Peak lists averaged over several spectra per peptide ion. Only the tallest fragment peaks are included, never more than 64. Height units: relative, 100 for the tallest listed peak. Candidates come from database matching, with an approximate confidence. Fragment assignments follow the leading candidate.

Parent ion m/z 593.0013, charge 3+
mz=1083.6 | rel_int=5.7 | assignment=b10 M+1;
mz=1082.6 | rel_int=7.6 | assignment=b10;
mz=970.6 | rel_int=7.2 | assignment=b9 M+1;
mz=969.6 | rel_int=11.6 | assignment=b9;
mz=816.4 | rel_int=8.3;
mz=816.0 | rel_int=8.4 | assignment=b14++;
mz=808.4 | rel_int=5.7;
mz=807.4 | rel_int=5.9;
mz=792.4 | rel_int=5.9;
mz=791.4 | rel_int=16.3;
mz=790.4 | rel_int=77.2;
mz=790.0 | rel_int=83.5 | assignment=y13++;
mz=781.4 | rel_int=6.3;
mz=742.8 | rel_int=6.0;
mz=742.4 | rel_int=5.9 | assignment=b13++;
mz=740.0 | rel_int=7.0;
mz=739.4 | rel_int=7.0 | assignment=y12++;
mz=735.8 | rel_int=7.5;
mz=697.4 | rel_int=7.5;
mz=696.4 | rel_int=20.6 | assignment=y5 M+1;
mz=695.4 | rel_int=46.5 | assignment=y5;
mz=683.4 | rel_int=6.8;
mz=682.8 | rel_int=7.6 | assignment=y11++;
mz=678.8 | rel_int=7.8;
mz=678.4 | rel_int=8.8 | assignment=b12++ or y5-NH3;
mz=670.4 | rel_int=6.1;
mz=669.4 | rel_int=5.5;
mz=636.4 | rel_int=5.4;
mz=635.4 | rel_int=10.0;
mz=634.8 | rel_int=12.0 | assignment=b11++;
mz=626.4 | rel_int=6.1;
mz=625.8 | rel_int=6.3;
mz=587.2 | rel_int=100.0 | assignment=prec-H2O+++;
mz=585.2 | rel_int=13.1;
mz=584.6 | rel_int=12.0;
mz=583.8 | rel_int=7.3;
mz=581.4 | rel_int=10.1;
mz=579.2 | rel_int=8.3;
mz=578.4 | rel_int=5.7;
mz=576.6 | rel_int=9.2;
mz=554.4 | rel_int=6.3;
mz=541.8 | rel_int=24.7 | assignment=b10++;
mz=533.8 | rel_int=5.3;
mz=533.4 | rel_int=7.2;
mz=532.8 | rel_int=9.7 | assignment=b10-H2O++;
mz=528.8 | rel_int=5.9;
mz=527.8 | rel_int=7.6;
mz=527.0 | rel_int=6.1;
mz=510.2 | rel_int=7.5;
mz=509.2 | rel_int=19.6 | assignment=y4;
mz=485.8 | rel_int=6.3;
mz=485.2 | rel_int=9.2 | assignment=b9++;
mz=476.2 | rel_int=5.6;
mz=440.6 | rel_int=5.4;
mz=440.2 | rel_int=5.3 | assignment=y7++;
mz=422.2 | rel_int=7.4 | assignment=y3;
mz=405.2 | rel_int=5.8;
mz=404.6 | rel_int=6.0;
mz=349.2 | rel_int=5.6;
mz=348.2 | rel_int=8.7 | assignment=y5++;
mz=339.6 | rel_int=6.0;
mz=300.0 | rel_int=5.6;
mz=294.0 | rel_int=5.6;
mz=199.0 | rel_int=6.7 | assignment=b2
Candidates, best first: {"VVTLDKIEAIWSQFK": "high, 99%"}
PTMs: none; Chemical formula: C84H133N19O23; Intensity explained: 53%; Bonds covered: 10 of 14

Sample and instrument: Material from Danio rerio was analysed. For these spectra the fragmentation method was CID. Fragment tolerance: 0.5 m/z.